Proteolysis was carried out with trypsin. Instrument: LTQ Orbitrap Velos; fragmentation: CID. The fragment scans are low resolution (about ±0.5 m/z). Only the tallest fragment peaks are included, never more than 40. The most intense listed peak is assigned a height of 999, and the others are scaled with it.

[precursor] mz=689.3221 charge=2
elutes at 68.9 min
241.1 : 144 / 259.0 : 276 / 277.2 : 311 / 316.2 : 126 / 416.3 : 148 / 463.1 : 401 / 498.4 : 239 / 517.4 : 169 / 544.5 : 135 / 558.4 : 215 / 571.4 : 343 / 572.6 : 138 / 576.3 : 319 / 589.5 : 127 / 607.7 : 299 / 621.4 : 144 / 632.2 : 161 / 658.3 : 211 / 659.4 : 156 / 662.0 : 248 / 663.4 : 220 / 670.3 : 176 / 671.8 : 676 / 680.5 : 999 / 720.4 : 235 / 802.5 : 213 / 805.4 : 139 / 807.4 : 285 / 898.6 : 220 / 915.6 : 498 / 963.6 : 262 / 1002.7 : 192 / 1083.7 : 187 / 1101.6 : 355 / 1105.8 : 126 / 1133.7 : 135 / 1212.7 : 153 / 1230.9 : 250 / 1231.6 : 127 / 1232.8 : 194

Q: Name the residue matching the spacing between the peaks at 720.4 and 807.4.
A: gap=87.0; residue=serine (S); residue mass=87.0

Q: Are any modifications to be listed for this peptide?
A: No reportable modification.

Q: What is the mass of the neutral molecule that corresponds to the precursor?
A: (m/z − 1.00728) × 2 = 1376.630 Da.

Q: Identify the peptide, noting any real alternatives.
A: LDLDNSGSLSVEE (very high)

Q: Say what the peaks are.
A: 277.2 [y2], 463.1 [y4], 558.4 [y5-H2O], 571.4 [b5], 572.6 [b5 isotope], 576.3 [y5], 658.3 [b6], 663.4 [y6], 680.5 [p-H2O++], 720.4 [y7], 802.5 [b8], 807.4 [y8], 898.6 [b9-NH3], 915.6 [b9], 1002.7 [b10], 1083.7 [b11-H2O], 1101.6 [b11], 1212.7 [b12-H2O], 1230.9 [b12]